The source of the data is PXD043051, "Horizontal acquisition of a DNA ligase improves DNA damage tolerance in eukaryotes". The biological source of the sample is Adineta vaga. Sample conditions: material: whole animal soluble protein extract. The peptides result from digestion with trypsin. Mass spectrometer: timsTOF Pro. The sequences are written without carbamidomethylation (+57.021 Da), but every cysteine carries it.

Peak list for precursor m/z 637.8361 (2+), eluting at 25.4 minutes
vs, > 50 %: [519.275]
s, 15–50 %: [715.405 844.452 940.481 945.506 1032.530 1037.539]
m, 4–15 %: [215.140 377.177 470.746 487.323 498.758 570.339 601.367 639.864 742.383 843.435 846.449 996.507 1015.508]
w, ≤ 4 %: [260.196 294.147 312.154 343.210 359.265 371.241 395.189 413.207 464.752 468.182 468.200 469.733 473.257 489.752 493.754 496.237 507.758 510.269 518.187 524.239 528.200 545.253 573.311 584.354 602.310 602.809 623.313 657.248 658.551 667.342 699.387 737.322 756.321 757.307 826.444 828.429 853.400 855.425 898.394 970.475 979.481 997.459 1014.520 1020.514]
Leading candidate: no confident match